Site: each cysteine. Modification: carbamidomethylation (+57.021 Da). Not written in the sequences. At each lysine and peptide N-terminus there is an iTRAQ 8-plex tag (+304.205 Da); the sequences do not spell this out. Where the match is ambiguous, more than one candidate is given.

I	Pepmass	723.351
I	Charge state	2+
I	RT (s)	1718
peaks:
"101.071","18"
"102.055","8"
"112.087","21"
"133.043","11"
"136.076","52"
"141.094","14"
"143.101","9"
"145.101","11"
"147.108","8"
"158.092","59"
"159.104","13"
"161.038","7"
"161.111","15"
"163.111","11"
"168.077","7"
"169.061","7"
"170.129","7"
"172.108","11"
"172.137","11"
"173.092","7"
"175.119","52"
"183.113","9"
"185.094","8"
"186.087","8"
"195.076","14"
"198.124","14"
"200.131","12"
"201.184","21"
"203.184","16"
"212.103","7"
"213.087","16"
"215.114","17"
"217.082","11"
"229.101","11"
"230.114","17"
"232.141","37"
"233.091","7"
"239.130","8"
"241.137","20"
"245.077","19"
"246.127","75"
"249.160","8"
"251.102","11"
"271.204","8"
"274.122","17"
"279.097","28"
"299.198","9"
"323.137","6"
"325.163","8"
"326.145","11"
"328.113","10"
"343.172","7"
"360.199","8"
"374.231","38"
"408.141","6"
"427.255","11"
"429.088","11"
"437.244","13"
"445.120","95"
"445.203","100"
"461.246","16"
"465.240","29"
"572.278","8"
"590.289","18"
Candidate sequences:
#1 CIYDETQGR (high, 99%)
Calculated monoisotopic mass: 1444.6923 Da
Intensity explained: 32%
Observed mass: 1444.687 Da
Annotation:
imm Q: 101.071
imm E: 102.055
imm R-NH3: 112.087
imm C(cam): 133.043
imm Y: 136.076
y1-NH3+: 158.092
y1+: 175.119
y2-NH3+: 215.114
y2+: 232.141
y3-NH3+: 343.172
y3+: 360.199
internal-YDE: 408.141
a1+: 437.244
y4+: 461.246
b1+: 465.240
y5-H2O+: 572.278
y5+: 590.289

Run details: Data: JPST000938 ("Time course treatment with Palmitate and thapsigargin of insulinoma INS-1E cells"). Taxon: Rattus rattus. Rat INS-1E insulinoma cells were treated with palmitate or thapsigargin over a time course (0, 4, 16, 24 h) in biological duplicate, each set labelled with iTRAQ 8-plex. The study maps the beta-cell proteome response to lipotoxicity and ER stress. Sample conditions: material: INS-1E insulinoma cells; strain: INS-1E. Proteolysis: trypsin. The instrument in this experiment was LTQ Orbitrap Velos; ions were fragmented by HCD.